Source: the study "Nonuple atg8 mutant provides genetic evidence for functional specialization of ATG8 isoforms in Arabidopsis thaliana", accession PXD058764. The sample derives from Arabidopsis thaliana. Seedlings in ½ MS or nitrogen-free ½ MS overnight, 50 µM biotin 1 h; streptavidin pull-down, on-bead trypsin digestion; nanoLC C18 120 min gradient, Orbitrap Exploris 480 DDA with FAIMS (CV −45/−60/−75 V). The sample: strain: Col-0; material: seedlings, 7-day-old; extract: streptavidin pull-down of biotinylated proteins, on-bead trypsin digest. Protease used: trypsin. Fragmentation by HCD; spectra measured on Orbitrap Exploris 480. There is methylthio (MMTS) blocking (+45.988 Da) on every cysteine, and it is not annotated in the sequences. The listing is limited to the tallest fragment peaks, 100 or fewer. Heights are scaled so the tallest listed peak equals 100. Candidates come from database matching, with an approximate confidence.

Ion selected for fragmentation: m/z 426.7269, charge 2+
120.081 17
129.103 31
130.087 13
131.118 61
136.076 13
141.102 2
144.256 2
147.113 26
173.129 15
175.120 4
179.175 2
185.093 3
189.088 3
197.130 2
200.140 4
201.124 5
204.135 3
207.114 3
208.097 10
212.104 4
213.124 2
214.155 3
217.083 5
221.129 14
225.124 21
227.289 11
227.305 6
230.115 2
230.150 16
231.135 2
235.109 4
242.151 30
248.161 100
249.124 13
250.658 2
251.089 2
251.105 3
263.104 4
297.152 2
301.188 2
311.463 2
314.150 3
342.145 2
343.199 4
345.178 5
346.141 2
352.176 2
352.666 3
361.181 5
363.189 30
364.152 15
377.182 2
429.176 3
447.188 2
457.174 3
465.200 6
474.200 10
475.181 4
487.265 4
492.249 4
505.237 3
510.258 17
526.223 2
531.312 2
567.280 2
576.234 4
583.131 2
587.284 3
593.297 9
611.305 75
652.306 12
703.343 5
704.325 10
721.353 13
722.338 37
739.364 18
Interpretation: LQTFDTK 0.99
Mods: none
Molecular formula: C38H61N9O13
Calculated monoisotopic mass: 851.4389 Da
Precursor error: +0.4 ppm
Explained intensity: 71%
Backbone bonds with an ion: 6 of 6
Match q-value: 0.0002
Identified fragments: 120.081 = immonium F, 129.103 = y1-H2O, 130.087 = y1-NH3, 147.113 = y1, 189.088 = DT-CO internal, 212.104 = QT-H2O internal, 214.155 = a2, 217.083 = DT internal, 221.129 = TF-CO internal, 225.124 = b2-NH3, 230.115 = QT internal, 230.150 = y2-H2O, 231.135 = y2-NH3, 235.109 = FD-CO internal, 242.151 = b2, 248.161 = y2, 249.124 = TF internal, 263.104 = FD internal, 297.152 = y5-H2O++, 343.199 = b3, 345.178 = y3-H2O, 346.141 = TFD-H2O internal, 361.181 = y6-H2O++, 363.189 = y3, 364.152 = TFD internal, 377.182 = QTF internal, 465.200 = TFDT internal, 492.249 = y4-H2O, 510.258 = y4, 587.284 = b5-H2O, 593.297 = y5-H2O, 611.305 = y5, 721.353 = y6-H2O, 722.338 = y6-NH3, 739.364 = y6